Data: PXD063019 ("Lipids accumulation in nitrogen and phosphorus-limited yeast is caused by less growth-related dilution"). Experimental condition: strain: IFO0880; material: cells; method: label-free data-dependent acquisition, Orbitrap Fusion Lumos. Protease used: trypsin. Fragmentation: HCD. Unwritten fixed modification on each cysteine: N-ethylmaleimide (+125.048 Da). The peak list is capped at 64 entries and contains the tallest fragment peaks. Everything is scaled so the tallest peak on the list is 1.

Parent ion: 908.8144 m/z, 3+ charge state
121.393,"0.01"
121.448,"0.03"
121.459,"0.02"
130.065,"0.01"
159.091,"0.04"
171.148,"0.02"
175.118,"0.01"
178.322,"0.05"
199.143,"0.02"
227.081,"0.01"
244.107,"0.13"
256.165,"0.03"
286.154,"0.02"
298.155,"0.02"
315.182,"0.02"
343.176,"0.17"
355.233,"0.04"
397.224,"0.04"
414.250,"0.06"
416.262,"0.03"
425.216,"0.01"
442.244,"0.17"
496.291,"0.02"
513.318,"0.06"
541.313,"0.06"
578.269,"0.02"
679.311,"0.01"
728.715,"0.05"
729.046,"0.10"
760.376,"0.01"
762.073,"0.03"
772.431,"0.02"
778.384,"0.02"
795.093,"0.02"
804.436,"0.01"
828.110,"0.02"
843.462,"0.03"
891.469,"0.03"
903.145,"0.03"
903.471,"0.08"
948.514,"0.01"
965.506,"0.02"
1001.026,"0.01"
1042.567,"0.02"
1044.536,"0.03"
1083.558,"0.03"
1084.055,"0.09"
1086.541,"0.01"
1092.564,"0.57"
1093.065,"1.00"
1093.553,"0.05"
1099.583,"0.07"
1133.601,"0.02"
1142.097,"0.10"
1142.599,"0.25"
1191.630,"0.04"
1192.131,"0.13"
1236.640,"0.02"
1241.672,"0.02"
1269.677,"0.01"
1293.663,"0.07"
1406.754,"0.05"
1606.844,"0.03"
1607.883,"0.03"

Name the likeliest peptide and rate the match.
- WGVVVPSANHATVIGHGAQALQDLQR (prob. 0.99)

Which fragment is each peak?
mz,ion
175.12,y1
416.26,y3
772.43,y6
843.46,y7
1042.57,y9
1099.58,y10
1236.64,y11
1293.66,y12
1406.75,y13
1606.84,y15
1092.56,y21^2
1142.10,y22^2
1191.63,y23^2
1269.68,y25^2
244.11,b2
343.18,b3
442.24,b4
541.31,b5
286.15,y2-NH3
1083.56,y21-H2O^2
1084.06,y21-NH3^2
315.18,a3
414.25,a4
513.32,a5
903.15,precursor-NH3^3
171.15,internal-VV-CO
199.14,internal-VV
256.17,internal-GVV
355.23,internal-GVVV
578.27,internal-PSANHA
159.09,immonium W
1093.07,y21^2 13C
1142.60,y22^2 13C

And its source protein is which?
K Homology domain-containing protein (AAT19DRAFT_13109, A0A2T0ADL2, Rhodotorula toruloides), residues 1059 to 1084 (other genes whose proteins hold it: 1).

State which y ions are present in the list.
y1, y3, y6, y7, y9, y10, y11, y12, y13, y15, y21, y22, y23 and y25.

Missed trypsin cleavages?
Zero missed sites.